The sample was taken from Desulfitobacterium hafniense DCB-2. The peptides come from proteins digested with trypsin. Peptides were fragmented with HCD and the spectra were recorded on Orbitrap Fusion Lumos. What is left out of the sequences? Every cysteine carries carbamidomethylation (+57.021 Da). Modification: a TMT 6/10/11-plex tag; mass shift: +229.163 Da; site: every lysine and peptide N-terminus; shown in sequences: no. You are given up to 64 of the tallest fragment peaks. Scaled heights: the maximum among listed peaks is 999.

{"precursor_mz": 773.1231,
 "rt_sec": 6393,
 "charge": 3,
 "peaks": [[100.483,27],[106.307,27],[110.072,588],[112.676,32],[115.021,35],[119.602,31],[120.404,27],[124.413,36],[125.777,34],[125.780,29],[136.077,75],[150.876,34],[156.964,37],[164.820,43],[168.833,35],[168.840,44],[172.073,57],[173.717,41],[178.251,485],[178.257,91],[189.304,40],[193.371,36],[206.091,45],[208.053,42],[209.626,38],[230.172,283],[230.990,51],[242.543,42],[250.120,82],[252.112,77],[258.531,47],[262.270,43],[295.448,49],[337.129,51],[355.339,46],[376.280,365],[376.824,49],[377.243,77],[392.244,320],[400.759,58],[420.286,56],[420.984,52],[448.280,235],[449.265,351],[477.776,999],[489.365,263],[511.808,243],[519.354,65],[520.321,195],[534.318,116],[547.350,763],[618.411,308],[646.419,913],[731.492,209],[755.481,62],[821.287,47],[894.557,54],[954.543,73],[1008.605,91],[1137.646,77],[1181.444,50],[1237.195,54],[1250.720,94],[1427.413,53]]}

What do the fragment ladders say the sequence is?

Neutral precursor mass: 2316.347 Da, from m/z 773.1231 at charge 3+.

y ions in order from the C-terminus, measured from water plus a proton (19.018):
y1 376.280: +357.262 = K(+229.16)
y2 489.365: +113.085 = L/I
y3 618.411: +129.046 = E
y4 731.492: +113.081 = L/I
y5 894.557: +163.065 = Y
y6 1008.605: +114.048 = N
y7 1137.646: +129.041 = E
y8 1250.720: +113.074 = L/I
What remains between the final y ion and the whole peptide (MH+)? 1066.63 = a gap of unknown composition

For the b series, read from the N-terminus and start from a proton (1.007):
b1 377.243: +376.236 = F with the terminal +229.16
b2 448.280: +71.037 = A
b3 547.350: +99.070 = V
b4 646.419: +99.069 = V
b? 954.543: +308.124 = a gap of unknown composition

Between the cleavages of b 954.543 and y 1250.720, by the precursor mass: 113.10 = L/I

Together the steps give FAVV[308.124 Da]LLENYLELK, with each open stretch written as its mass. Any L could be I.

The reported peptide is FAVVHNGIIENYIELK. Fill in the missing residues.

Gap 308.124 -> HNG (308.123)
The whole peptide comes to 2316.325 Da, against 2316.347 measured.

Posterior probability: 99%
Fragment annotation: {"y1+ +K": 376.280, "y2+ +L": 489.365, "y3+ +E": 618.411, "y4+ +I": 731.492, "y5+ +Y": 894.557, "y6+ +N": 1008.605, "y7+ +E": 1137.646, "y8+ +I": 1250.720, "b1+ +F": 377.243, "b2+ +A": 448.280, "b3+ +V": 547.350, "b4+ +V": 646.419, "b5++ +H": 392.244, "b6++ +N": 449.265, "b7+ +G": 954.543, "b7++": 477.776, "b8++ +I": 534.318, "a2+": 420.286, "a3+": 519.354, "NG internal": 172.073, "HN internal": 252.112, "H immonium": 110.072, "Y immonium": 136.077, "intact tag": 230.172}